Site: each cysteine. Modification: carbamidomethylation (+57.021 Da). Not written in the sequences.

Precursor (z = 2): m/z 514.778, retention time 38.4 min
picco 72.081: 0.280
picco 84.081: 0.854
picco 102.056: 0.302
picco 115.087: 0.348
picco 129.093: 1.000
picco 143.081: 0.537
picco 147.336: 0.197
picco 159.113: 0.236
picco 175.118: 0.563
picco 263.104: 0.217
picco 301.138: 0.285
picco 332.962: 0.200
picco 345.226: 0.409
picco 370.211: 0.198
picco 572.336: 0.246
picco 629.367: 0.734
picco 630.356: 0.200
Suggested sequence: AAEQGGAVGIR - very likely, 90%
Modifications: none | Molecular formula: C42H73N15O15 | Matched intensity: 47% | Bonds covered: 4 of 10 | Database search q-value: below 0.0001 | Source protein: Putative N-acetylmannosamine-6-phosphate 2-epimerase 2 (nanE2, P65520) | Location: 43-53 | Species: Streptococcus pneumoniae | Precursor neutral mass: 1027.541 Da
Matched peaks:
175.118 → y1+
345.226 → y3+
629.367 → y7+
143.081 → b2+
115.087 → a2+
72.081 → immonium V
102.056 → immonium E

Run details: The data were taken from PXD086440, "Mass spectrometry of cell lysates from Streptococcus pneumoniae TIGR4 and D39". Species in the dataset: Streptococcus pneumoniae TIGR4 and Streptococcus pneumoniae D39. Sample details: strain: D39; genotype: wild type; material: cell lysate; extract: size-exclusion fractions 4-5, >10 kDa, SDS-PAGE band. The peptides result from digestion with trypsin. Spectra from Q Exactive HF.